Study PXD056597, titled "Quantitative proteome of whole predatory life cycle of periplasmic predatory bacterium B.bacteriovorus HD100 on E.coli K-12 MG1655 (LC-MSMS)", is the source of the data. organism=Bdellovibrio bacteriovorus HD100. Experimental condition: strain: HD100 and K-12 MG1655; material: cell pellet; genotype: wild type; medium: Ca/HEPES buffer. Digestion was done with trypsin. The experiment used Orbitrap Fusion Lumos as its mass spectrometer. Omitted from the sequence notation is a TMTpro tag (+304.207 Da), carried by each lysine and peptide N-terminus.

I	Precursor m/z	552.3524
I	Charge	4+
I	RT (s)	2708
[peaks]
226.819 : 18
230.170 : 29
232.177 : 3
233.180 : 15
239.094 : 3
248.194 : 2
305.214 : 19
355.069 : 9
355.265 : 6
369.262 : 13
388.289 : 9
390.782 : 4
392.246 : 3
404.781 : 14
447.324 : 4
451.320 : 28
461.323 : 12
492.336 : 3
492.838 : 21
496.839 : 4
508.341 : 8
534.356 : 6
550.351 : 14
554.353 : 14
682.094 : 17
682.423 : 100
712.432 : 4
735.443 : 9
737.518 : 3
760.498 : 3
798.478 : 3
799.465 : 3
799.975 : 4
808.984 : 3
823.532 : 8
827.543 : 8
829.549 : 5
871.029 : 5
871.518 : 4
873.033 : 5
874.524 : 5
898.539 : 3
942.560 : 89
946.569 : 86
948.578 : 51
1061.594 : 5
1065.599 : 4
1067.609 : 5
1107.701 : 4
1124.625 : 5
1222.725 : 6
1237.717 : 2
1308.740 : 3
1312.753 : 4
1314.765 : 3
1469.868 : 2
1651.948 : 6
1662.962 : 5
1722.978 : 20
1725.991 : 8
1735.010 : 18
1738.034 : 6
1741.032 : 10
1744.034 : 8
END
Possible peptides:
1. KAIADDTKK | firm, 99%
Chemical formula: C74[13C]28H176N16[15N]8O27
Theoretical neutral mass: 2205.3839 Da
Mass error: -1.5 ppm
Backbone bonds with an ion: 7 of 8
Species: Bdellovibrio bacteriovorus
Residues the ladder does not order: T7-K8
Identified fragments:
cleaved tag	305.214
b1(2+)	369.262
b2(2+)	404.781
y1	451.320
b3(2+)	461.323
y3(2+)	492.838
b4(2+)	496.839
y4(2+)	550.351
b5(2+)	554.353
y8(2+)	735.443
b1	737.518
b5	1107.701
b6	1222.725
y8	1469.868